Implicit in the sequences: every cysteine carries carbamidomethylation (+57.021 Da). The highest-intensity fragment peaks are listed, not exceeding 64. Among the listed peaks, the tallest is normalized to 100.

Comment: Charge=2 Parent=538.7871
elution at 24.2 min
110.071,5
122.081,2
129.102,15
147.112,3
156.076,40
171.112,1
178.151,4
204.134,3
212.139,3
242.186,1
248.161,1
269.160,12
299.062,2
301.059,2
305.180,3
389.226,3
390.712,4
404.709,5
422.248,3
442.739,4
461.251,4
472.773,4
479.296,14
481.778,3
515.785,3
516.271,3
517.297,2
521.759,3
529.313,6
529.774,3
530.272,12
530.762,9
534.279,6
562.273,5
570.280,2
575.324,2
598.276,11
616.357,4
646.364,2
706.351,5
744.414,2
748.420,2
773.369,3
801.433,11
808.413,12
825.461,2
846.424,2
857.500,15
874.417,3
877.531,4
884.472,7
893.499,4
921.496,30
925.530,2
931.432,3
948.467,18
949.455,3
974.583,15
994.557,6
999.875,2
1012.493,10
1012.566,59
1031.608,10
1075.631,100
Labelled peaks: 156.076 -> y1 +H, 269.160 -> y2 +L, 479.296 -> y4 +PL, 616.357 -> y5 +H, 801.433 -> y7 +AN, 948.467 -> y8 +M[Oxidation], 598.276 -> b5, 808.413 -> b7 +PL, 404.709 -> b7(2+), 921.496 -> b8 +L, 461.251 -> b8(2+), 884.472 -> y8-CH4SO, 212.139 -> b2-CH4SO, 534.279 -> b5-CH4SO, 744.414 -> b7-CH4SO, 857.500 -> b8-CH4SO, 570.280 -> a5, 893.499 -> a8, 530.272 -> prec-NH3(2+), 110.071 -> immonium H
Plausible peptides:
1. KM[Oxidation]ANHPLLH - 99%
Elemental formula: C47H77N15O12S | Theoretical neutral mass: 1075.5597 Da | Intensity explained: 40% | Backbone bonds with an ion: 6 of 8 | Protein match: SWI/SNF-related matrix-associated actin-dependent regulator of chromatin subfamily A containing DEAD/H box 1 (SMARCAD1, Q9H4L7) | Organism: Homo sapiens | Observed mass: 1075.560 Da | Stretches of unproven order: A3-N4, P6-L7

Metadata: Biological source: Homo sapiens. The sample: strain: Jurkat; material: cells; health: T-cell acute lymphoblastic leukemia; treatment: lysis with sodium deoxycholate; dose: 0.25% (w/v); extract: HLA class I immunoprecipitation (W6/32); fraction: pooled odd fractions. Data were acquired on peptides that had not been treated with a protease. Data acquired on Orbitrap Fusion Lumos.